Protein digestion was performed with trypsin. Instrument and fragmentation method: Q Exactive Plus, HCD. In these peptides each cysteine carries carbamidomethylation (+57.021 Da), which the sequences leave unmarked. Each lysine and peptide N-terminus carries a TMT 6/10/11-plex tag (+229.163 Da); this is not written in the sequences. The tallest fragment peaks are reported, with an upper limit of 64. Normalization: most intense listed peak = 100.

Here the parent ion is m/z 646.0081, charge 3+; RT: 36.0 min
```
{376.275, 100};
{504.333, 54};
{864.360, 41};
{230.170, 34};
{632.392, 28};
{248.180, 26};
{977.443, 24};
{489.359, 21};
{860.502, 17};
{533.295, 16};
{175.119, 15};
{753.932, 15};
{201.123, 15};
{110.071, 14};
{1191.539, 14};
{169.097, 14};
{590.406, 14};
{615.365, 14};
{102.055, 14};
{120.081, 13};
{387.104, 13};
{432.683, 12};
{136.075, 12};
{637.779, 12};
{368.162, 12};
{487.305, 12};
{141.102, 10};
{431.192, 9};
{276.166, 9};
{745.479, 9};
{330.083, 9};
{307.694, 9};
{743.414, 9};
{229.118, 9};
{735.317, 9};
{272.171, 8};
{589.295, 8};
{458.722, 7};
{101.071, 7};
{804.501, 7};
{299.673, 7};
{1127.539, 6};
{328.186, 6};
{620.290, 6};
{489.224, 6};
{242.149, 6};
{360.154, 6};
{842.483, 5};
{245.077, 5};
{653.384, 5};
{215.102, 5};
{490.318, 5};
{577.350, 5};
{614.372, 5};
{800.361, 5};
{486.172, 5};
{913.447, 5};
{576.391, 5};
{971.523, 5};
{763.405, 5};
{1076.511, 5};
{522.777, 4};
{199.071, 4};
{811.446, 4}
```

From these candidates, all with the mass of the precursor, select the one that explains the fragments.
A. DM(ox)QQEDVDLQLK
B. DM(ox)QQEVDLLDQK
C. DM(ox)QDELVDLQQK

C
b and y ions matched: 3 for A, 3 for B and 11 for C.

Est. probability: 99%
Annotation: y1 at 376.275; y2 at 504.333; b5 at 864.360; intact tag at 230.170; y3 at 632.392; b6 at 977.443; y5 at 860.502; int. DL-CO at 201.123; b8 at 1191.539; y3-NH3 at 615.365; immonium E at 102.055; y2-NH3 at 487.305; y4 at 745.479; int. DL at 229.118; b4 at 735.317; immonium Q at 101.071; b8-CH4SO at 1127.539; int. LVD at 328.186; b3 at 620.290; int. LQ at 242.149; int. DE at 245.077; int. VD at 215.102; b5-CH4SO at 800.361; b6-CH4SO at 913.447; b7 at 1076.511